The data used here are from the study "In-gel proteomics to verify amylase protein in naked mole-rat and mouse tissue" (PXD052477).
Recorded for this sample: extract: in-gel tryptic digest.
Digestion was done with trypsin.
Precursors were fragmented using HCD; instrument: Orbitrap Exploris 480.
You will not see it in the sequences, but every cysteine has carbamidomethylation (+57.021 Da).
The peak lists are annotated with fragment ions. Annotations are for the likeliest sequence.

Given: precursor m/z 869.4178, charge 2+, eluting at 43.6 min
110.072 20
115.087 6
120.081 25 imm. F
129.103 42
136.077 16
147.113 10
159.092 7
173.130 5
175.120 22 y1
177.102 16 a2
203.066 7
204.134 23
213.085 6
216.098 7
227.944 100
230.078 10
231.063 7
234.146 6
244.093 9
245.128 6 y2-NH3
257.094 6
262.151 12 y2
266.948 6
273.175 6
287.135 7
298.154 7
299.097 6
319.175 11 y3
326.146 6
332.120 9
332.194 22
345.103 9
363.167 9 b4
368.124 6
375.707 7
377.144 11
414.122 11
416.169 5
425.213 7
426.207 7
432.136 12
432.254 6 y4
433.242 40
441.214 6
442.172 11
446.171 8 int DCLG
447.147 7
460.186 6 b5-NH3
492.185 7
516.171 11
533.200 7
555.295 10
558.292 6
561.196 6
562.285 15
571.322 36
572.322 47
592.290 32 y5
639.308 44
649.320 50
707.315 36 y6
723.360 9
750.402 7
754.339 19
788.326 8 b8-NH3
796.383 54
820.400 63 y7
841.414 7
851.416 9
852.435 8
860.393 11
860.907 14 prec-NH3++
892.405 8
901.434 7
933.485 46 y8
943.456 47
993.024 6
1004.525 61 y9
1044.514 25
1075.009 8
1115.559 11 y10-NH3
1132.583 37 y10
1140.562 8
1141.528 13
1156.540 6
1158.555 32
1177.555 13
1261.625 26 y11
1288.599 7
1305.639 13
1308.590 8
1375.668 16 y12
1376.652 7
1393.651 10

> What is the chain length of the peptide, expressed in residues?
16 residues long.

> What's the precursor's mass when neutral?
Neutral mass: 1736.821 Da; formula: (m/z − 1.00728) × 2.

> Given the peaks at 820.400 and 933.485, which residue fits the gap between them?
Delta = 113.085; match: leucine or isoleucine (L/I) (residue mass 113.084).

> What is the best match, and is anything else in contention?
GFGTNEQAIIDCLGSR (99%)

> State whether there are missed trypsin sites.
Zero.

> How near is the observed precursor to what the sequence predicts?
A theoretical m/z of 869.4149 puts the error at +3.4 ppm.